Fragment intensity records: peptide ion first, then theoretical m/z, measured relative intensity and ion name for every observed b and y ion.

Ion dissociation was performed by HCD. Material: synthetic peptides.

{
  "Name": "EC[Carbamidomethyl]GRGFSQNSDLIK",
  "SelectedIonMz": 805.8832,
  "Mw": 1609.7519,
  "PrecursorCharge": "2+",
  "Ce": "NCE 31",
  "mz": [147.113, 260.197, 290.081, 373.281, 488.308, 503.203, 518.717, 560.225, 562.233, 575.340, 619.746, 632.836, 661.347, 676.288, 689.383, 707.293, 732.830, 741.362, 794.325, 817.441, 922.384, 1036.427, 1051.542, 1108.563, 1123.458, 1238.485, 1321.686, 1351.570, 1464.654, 1481.717],
  "intensity": [65, 50, 8, 31, 7, 8, 6, 3, 5, 7, 64, 1, 5, 20, 4, 15, 6, 22, 9, 3, 15, 9, 2, 7, 6, 100, 2, 50, 27, 1],
  "ion": ["y1", "y2", "b2", "y3", "y4", "b4", "b9++", "b5", "b10++", "y5", "b11++", "y11++", "y12++", "b12++", "y6", "b6", "b13++", "y13++", "b7", "y7", "b8", "b9", "y9", "y10", "b10", "b11", "y12", "b12", "b13", "y13"]
}

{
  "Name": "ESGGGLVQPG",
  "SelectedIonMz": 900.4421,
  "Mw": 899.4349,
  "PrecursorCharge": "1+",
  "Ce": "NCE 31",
  "mz": [173.092, 301.151, 388.146, 501.230, 600.299, 728.357],
  "intensity": [62, 32, 28, 100, 96, 62],
  "ion": ["y2", "y3", "b5", "b6", "b7", "b8"]
}

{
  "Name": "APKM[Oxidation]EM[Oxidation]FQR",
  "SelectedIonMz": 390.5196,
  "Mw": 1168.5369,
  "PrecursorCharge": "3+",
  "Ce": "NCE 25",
  "mz": [169.097, 175.119, 303.178, 360.656, 450.246, 501.231, 549.757, 573.270, 597.281, 726.324, 873.359],
  "intensity": [5, 8, 10, 3, 27, 52, 100, 3, 3, 5, 8],
  "ion": ["b2", "y1", "y2", "b6++", "y3", "y7++", "y8++", "b5", "y4", "y5", "y6"]
}

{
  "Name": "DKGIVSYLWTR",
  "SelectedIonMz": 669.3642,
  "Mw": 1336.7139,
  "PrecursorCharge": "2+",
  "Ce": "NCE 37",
  "mz": [175.119, 244.129, 276.167, 301.151, 414.235, 462.246, 513.303, 575.330, 600.335, 611.851, 738.393, 763.398, 825.425, 924.494, 1037.578, 1094.599],
  "intensity": [40, 28, 8, 33, 11, 12, 3, 13, 2, 6, 15, 2, 69, 100, 17, 75],
  "ion": ["y1", "b2", "y2", "b3", "b4", "y3", "b5", "y4", "b6", "y10++", "y5", "b7", "y6", "y7", "y8", "y9"]
}

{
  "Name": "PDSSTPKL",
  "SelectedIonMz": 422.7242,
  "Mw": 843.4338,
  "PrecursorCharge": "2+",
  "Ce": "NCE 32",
  "mz": [132.102, 213.087, 260.197, 300.119, 357.250, 387.151, 488.199, 632.361, 747.388],
  "intensity": [20, 55, 31, 32, 100, 11, 15, 32, 58],
  "ion": ["y1", "b2", "y2", "b3", "y3", "b4", "b5", "y6", "y7"]
}

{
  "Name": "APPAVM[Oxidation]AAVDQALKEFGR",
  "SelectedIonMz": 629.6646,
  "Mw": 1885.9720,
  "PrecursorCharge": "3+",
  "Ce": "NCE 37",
  "mz": [169.097, 175.119, 232.140, 266.150, 318.677, 337.187, 375.219, 379.209, 410.737, 436.255, 474.767, 508.251, 532.280, 581.814, 583.291, 617.333, 636.346, 652.852, 654.328, 725.365, 726.369, 749.430, 775.903, 811.422, 820.468, 824.433, 859.948, 948.526, 1063.553, 1067.519, 1162.621, 1233.659, 1304.696, 1451.731],
  "intensity": [100, 11, 9, 16, 5, 7, 4, 30, 3, 4, 9, 38, 8, 7, 8, 11, 41, 12, 11, 3, 11, 29, 7, 4, 24, 3, 14, 27, 41, 2, 29, 22, 23, 4],
  "ion": ["b2", "y1", "y2", "b3", "y5++", "b4", "y6++", "y3", "y7++", "b5", "y8++", "y4", "y9++", "y10++", "b6", "y11++", "y5", "y12++", "b7", "b8", "y13++", "y6", "y14++", "y15++", "y7", "b9", "y16++", "y8", "y9", "b11", "y10", "y11", "y12", "y13"]
}

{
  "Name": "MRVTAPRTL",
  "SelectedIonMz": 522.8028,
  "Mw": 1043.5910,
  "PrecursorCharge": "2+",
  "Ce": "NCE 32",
  "mz": [132.102, 233.150, 288.149, 387.217, 406.732, 457.255, 486.303, 488.265, 557.341, 559.302, 658.388, 757.457],
  "intensity": [10, 19, 25, 4, 53, 17, 27, 7, 20, 63, 62, 100],
  "ion": ["y1", "y2", "b2", "b3", "b7++", "b8++", "y4", "b4", "y5", "b5", "y6", "y7"]
}

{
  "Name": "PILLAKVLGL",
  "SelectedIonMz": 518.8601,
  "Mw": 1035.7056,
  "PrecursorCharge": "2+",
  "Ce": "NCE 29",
  "mz": [132.102, 189.123, 211.144, 302.207, 324.228, 368.260, 401.276, 424.802, 437.312, 453.313, 508.349, 529.371, 600.408, 636.444, 713.492, 735.513, 826.576, 848.597, 905.618, 939.660],
  "intensity": [6, 13, 99, 6, 41, 3, 3, 8, 12, 3, 7, 13, 37, 6, 55, 11, 100, 8, 4, 14],
  "ion": ["y1", "y2", "b2", "y3", "b3", "b7++", "y4", "b8++", "b4", "b9++", "b5", "y5", "y6", "b6", "y7", "b7", "y8", "b8", "b9", "y9"]
}